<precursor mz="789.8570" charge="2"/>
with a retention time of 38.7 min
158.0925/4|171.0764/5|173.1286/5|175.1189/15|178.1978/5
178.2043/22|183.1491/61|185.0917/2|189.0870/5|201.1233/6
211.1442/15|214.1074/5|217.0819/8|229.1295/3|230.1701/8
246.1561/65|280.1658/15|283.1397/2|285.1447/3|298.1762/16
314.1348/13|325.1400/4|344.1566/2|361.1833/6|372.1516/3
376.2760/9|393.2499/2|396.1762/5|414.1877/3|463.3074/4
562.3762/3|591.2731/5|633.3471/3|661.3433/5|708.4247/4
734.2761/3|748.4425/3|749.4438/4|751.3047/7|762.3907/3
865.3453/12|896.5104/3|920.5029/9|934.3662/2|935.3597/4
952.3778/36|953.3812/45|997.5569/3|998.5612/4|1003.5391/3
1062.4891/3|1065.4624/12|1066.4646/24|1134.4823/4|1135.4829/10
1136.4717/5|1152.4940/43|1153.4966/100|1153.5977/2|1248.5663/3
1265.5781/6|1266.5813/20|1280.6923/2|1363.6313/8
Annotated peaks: y_1 +R = 175.12; y_2 +A = 246.16; y_3 +D = 361.18; y_5 +TE = 591.27; y_6 +C(+57.02) = 751.30; y_7 +N = 865.35; y_8 +S = 952.38; y_9 +L = 1065.46; y_10 +S = 1152.49; y_11 +I = 1265.58; b_2 +TD = 217.08; b_3 +P = 314.13; y_1-NH3 = 158.09; y_2-NH3 = 229.13; y_3-NH3 = 344.16; y_6-NH3 = 734.28; y_8-H2O = 934.37; y_8-NH3 = 935.36; y_10-H2O = 1134.48; a_2 = 189.09; int PIS-H2O = 280.17; int PIS = 298.18
Leading candidate: TDPISLSNC(+57.02)TEDAR
Reliability: near certain
PTMs: carbamidomethylation on C9
Formula: C62H103N19O27S
Cleavages seen: 11 of 13
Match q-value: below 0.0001
Protein: Optineurin (Optn, Q8K3K8)
Position in protein: 214-227

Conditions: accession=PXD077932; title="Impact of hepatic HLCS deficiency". Source organism: Mus musculus. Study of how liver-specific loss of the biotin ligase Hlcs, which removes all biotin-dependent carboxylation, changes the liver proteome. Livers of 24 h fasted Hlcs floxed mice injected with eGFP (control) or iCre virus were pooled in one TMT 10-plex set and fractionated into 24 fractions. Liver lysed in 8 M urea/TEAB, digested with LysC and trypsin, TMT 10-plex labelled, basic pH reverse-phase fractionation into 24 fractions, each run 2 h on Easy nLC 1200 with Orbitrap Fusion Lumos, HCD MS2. The sample: run type: fraction series; material: liver; genotype: Hlcs floxed; time: 24 h fasted; tmt mix: eGFP-injected control and iCre-injected Hlcs liver knockout; fraction: 12. The protease used was trypsin. Precursors were fragmented using HCD; instrument: Orbitrap Fusion Lumos.